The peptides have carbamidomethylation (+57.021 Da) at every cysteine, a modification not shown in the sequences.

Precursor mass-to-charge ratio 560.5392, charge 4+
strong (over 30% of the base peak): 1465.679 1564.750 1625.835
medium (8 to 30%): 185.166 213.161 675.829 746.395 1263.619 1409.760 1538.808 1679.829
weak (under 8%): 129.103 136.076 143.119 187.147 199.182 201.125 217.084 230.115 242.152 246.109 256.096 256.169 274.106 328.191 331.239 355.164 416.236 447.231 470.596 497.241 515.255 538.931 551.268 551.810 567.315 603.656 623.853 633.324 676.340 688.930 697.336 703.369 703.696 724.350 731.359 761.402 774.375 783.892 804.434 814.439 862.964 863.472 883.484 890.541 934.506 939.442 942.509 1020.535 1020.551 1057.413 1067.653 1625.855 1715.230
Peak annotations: y3 +LAK at 331.239, y7 at 746.395, y8 +H at 883.484, y9 +H at 1020.535, y10^2 +I at 567.315, y11^2 +L at 623.853, y11^3 at 416.236, y12 +Y at 1409.760, y12^3 at 470.596, y13 +E at 1538.808, y14 +S at 1625.835, y15^2 +V at 862.964, b2 +IQ at 242.152, b5 +N[+0.9840]GT at 515.255, y1-H2O at 129.103, y2-NH3 at 201.125, y13-NH3^2 at 761.402, y14-H2O^2 at 804.434, b5-H2O at 497.241, int(N[+0.9840]GT-H2O) at 256.096, int(N[+0.9840]GT) at 274.106, imm(Y) at 136.076, y15^2 isotope at 863.472
Hits:
1) IQN[+0.9840]GTVSEYLIHHNAETLAK [fairly high, 90%]
Calculated mass: 2238.1281 Da; Mass error: -0.2 ppm; Bond coverage: 11 of 19; Protein match: Fructose-bisphosphate aldolase (ald, E0D6T1)

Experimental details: Sample from Diplonema papillatum. Sample conditions: strain: ATCC 50162; material: cells; medium: ocean salt medium with 1% horse serum and 0.04% yeast extract; time: late exponential phase. The protease used was trypsin. Instrument for these spectra: LTQ Orbitrap Elite. Fragments with a clear isotope pattern were recalculated as singly charged ions.